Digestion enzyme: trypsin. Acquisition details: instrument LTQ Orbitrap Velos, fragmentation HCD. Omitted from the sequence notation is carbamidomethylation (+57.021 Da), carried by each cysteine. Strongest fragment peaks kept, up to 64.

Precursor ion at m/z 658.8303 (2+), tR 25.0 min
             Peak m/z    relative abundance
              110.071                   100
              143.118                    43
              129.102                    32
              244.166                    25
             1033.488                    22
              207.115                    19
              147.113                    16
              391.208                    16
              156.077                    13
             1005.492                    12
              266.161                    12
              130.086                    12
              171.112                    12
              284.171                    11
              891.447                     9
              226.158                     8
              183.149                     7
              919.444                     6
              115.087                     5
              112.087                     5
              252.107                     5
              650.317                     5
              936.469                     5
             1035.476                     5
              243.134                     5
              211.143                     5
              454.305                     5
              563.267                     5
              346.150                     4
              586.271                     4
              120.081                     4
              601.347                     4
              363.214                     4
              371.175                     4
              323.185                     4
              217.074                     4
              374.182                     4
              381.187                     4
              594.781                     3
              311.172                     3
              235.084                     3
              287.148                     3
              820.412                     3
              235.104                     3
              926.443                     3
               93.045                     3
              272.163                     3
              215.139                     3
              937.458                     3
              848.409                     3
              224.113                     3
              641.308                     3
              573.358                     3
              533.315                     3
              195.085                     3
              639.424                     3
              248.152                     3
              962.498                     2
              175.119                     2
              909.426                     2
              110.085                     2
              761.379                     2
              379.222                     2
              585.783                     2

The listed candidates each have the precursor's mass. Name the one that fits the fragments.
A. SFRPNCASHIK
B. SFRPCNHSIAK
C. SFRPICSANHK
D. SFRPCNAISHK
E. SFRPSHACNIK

C = SFRPICSANHK.

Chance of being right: 0.99
Fragment annotation:
110.07 → imm(H)
112.09 → imm(R-NH3)
120.08 → imm(F)
129.10 → y1-H2O
130.09 → y1-NH3
147.11 → y1
183.15 → int(PI-CO)
207.12 → a2
211.14 → int(PI)
224.11 → int(NH-CO)
235.10 → b2
252.11 → int(NH)
266.16 → y2-H2O
284.17 → y2
363.21 → a3
371.18 → int(PIC)
374.18 → b3-NH3
381.19 → b6^2
391.21 → b3
585.78 → b10^2
601.35 → b5
650.32 → prec-NH3^2
761.38 → b6
820.41 → a7
848.41 → b7
891.45 → a8
909.43 → y8-NH3
919.44 → b8
926.44 → y8
1005.49 → a9
1033.49 → b9